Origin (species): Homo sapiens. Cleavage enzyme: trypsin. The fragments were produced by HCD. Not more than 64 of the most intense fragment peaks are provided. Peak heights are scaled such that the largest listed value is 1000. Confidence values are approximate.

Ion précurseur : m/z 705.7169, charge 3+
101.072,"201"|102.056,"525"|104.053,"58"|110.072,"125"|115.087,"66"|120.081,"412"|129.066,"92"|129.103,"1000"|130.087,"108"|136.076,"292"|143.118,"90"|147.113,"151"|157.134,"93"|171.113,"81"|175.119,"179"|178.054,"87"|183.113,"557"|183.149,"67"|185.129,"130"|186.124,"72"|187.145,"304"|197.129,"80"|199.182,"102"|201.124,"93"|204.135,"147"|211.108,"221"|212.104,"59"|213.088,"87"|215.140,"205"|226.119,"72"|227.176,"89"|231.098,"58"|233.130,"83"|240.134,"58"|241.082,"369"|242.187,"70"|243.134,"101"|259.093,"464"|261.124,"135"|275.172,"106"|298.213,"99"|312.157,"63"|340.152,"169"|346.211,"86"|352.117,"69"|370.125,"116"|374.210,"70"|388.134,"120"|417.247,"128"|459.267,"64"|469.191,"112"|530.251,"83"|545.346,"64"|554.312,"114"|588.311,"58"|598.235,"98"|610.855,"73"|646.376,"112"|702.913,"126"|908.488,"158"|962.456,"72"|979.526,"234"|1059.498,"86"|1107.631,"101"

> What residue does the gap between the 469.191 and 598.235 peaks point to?
Taking the difference yields 129.044, in agreement with glutamate (E), residue mass 129.043.

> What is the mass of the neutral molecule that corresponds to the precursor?
Evaluating 3 × (m/z − 1.00728) gives 2114.129 Da.

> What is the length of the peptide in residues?
Number of residues: 20.

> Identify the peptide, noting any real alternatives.
(-17.03)-QVEEEILALKASFEKAAAGK
How sure: 99%
Could also be: none found

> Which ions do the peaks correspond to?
{"y1": 147.113, "y2": 204.135, "y3": 275.172, "y4": 346.211, "y5": 417.247, "y6": 545.346, "y9": 908.488, "y10": 979.526, "y11": 1107.631, "y11++": 554.312, "y12++": 610.855, "y13++": 646.376, "y14++": 702.913, "b2": 211.108, "b3": 340.152, "b4": 469.191, "b5": 598.235, "y1-H2O": 129.103, "y1-NH3": 130.087, "y2-H2O": 186.124, "a2": 183.113, "a3": 312.157, "int ILA": 298.213, "int EEE-H2O": 370.125, "int EEE": 388.134, "Q immonium": 101.072, "E immonium": 102.056, "F immonium": 120.081}

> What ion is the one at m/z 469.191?
At m/z 469.191 the ion is b4, which denotes the first 4 residues (QVEE), charge 1+.

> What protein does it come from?
Plectin (PLEC, Q15149), residues 2059 to 2078.